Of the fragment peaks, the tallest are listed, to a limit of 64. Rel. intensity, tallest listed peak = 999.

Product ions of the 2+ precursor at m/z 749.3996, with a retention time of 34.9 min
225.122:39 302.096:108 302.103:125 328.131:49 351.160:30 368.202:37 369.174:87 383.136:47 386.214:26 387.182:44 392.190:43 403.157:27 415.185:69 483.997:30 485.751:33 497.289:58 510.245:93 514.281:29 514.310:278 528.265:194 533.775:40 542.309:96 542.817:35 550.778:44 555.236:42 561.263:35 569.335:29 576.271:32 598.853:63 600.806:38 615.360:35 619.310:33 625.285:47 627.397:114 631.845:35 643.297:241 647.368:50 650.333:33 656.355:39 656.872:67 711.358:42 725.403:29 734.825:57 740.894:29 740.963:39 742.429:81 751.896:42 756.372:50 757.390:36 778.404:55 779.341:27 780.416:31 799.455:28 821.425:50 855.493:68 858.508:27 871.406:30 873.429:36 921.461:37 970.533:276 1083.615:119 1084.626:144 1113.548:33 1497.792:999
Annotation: 514.31 is y4; 627.40 is y5 +I; 742.43 is y6 +D; 855.49 is y7 +I; 970.53 is y8 +D; 1083.62 is y9 +I; 542.31 is y9²⁺; 598.85 is y10²⁺ +I; 656.36 is y11²⁺ +D; 302.10 is b3 +EGD; 415.19 is b4 +I; 528.27 is b5 +I; 643.30 is b6 +D; 756.37 is b7 +I; 871.41 is b8 +D; 497.29 is y4-NH3; 725.40 is y6-NH3; 647.37 is y11-H2O²⁺; 625.29 is b6-H2O; 740.89 is prec-NH3²⁺; 1497.79 is prec; 368.20 is internal PNR; 1084.63 is y9 iso1
Peptide call: EGDIIDIDIPNRK 0.99
Mods: none
Neutral mass: 1496.785 Da

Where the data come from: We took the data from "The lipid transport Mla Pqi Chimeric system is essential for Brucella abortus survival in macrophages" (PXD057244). The biological material was derived from Brucella abortus. Recorded for this sample: material: cell lysate; extract: Strep-tag affinity pull-down of MpcA (MagStrep XT beads). Digested with trypsin. Acquired on timsTOF Pro.